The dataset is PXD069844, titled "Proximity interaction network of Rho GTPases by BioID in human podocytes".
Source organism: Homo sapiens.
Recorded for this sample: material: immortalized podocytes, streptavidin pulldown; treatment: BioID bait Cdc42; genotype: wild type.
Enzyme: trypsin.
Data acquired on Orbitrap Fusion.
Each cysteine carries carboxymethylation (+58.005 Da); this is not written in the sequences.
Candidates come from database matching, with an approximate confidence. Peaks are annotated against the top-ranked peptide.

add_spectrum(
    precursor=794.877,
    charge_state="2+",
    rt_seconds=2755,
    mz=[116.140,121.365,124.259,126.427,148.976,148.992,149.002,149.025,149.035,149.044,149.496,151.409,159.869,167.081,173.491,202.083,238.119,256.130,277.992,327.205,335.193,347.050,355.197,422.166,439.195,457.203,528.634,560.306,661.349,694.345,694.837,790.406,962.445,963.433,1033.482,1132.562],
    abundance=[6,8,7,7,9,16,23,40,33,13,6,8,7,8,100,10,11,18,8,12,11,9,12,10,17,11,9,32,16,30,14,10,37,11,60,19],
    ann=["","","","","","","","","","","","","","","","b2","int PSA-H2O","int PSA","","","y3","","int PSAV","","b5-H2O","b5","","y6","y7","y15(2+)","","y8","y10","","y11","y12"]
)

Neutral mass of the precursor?
Subtract 1.00728 from the m/z and multiply the result by 2: 1587.739 Da.

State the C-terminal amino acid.
Lysine, i.e. K.

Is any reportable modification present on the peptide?
Yes, the peptide carries deamidation on N9.

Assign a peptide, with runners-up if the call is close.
{"SNPSAVAGN[Deamidated]ETPGASTK": 0.95}